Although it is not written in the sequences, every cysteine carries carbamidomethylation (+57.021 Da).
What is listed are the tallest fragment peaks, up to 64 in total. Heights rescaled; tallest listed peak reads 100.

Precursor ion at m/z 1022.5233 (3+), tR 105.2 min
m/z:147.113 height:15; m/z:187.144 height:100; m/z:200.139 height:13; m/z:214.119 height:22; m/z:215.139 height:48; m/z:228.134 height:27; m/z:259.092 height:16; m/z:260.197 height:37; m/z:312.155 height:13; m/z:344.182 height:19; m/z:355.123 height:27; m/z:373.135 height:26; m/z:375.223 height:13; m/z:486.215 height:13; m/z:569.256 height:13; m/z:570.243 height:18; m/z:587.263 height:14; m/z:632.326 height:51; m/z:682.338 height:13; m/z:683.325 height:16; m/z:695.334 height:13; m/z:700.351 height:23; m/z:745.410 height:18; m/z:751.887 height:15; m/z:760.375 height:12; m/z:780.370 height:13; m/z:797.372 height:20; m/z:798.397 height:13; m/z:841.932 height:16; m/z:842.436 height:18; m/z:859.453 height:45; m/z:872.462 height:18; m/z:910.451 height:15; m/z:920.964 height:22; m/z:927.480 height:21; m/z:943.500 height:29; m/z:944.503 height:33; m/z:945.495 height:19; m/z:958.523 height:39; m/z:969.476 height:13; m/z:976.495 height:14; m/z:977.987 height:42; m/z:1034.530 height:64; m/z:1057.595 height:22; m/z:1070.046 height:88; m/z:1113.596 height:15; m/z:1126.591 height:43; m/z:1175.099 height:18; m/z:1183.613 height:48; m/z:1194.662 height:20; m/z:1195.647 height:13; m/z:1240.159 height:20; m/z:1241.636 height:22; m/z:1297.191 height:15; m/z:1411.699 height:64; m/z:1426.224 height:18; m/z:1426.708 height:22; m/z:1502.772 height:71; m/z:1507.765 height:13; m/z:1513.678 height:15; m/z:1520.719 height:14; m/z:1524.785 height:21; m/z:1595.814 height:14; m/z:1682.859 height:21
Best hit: TIQ(deam)ENLNLALNSASAIGCHVVNIGAEDLK
Confidence: almost certain, 98%
Molecular formula: C130H217N37O46S | Theoretical neutral mass: 3064.5499 Da | Precursor error: -0.6 ppm | Share of listed intensity explained: 75% | Organism: Homo sapiens | Residues the ladder does not order: T1-I2, E4-N5, S12-A13, G17-H19, G24-E26
Fragment annotation:
m/z:147.113 height:15 label:y(1); m/z:187.144 height:100 label:a(2); m/z:200.139 height:13 label:internal NL-CO; m/z:214.119 height:22 label:internal VN; m/z:215.139 height:48 label:b(2); m/z:228.134 height:27 label:internal NL; m/z:259.092 height:16 label:internal Q(deam)E; m/z:260.197 height:37 label:y(2); m/z:312.155 height:13 label:unknown; m/z:344.182 height:19 label:b(3); m/z:355.123 height:27 label:internal Q(deam)EN-H2O; m/z:373.135 height:26 label:internal Q(deam)EN; m/z:375.223 height:13 label:y(3); m/z:486.215 height:13 label:unknown; m/z:569.256 height:13 label:b(5)-H2O; m/z:570.243 height:18 label:b(5)-NH3; m/z:587.263 height:14 label:b(5); m/z:632.326 height:51 label:y(6); m/z:682.338 height:13 label:b(6)-H2O; m/z:683.325 height:16 label:b(6)-NH3; m/z:695.334 height:13 label:unknown; m/z:700.351 height:23 label:b(6); m/z:745.410 height:18 label:y(7); m/z:751.887 height:15 label:unknown; m/z:760.375 height:12 label:unknown; m/z:780.370 height:13 label:unknown; m/z:797.372 height:20 label:b(7)-NH3; m/z:798.397 height:13 label:unknown; m/z:841.932 height:16 label:y(16) 2+; m/z:842.436 height:18 label:y(16) 2+ iso1; m/z:859.453 height:45 label:y(8); m/z:872.462 height:18 label:unknown; m/z:910.451 height:15 label:b(8)-NH3; m/z:920.964 height:22 label:y(18) 2+; m/z:927.480 height:21 label:b(8); m/z:943.500 height:29 label:unknown; m/z:944.503 height:33 label:unknown; m/z:945.495 height:19 label:unknown; m/z:958.523 height:39 label:y(9); m/z:969.476 height:13 label:y(19)-NH3 2+; m/z:976.495 height:14 label:unknown; m/z:977.987 height:42 label:y(19) 2+; m/z:1034.530 height:64 label:y(20) 2+; m/z:1057.595 height:22 label:y(10); m/z:1070.046 height:88 label:y(21) 2+; m/z:1113.596 height:15 label:unknown; m/z:1126.591 height:43 label:y(22) 2+; m/z:1175.099 height:18 label:y(23)-NH3 2+; m/z:1183.613 height:48 label:y(23) 2+; m/z:1194.662 height:20 label:unknown; m/z:1195.647 height:13 label:unknown; m/z:1240.159 height:20 label:y(24) 2+; m/z:1241.636 height:22 label:unknown; m/z:1297.191 height:15 label:unknown; m/z:1411.699 height:64 label:y(13); m/z:1426.224 height:18 label:y(27) 2+; m/z:1426.708 height:22 label:unknown; m/z:1502.772 height:71 label:unknown; m/z:1507.765 height:13 label:y(14)-NH3; m/z:1513.678 height:15 label:unknown; m/z:1520.719 height:14 label:unknown; m/z:1524.785 height:21 label:y(14); m/z:1595.814 height:14 label:y(15); m/z:1682.859 height:21 label:y(16)

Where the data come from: Sample origin: Homo sapiens. The spectra were recorded with HCD fragmentation.